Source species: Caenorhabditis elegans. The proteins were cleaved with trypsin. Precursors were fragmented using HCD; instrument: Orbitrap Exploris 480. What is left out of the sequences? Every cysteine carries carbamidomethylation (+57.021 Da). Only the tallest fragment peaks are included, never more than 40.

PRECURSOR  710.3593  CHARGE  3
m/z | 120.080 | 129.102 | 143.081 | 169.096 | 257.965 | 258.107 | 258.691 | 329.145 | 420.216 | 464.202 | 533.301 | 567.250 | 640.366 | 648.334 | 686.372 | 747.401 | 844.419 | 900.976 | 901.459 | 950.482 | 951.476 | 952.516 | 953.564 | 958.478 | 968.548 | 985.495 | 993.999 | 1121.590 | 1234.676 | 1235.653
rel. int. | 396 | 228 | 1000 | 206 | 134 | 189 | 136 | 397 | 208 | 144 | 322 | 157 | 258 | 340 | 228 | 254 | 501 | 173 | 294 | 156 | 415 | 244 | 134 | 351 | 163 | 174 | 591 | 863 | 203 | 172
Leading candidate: AAADISNDHIGIGFVDISGTR, almost certain, 99%
PTMs: none
Chemical formula: C91H145N27O32
Calculated mass: 2128.0549 Da
Precursor error: +0.6 ppm
Matched intensity: 73%
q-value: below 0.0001
From protein: Lysine-specific histone demethylase 1 (spr-5, Q9XWP6)
Residues: 672-692
Organism: Caenorhabditis elegans
Measured neutral mass: 2128.056 Da
Residues the ladder does not order: S6-D8, G11-I12, G13-F14, S18-R21
Ions assigned: 143.081 -> b2, 1121.590 -> y11, 993.999 -> y19++, 844.419 -> y16++, 951.476 -> y9, 329.145 -> b4, 120.080 -> imm(F), 958.478 -> y18++, 648.334 -> y6, 533.301 -> y5, 747.401 -> y7, 686.372 -> y13++, 420.216 -> y4, 1234.676 -> y12, 258.107 -> internal AAD, 985.495 -> y19-NH3++, 900.976 -> y17++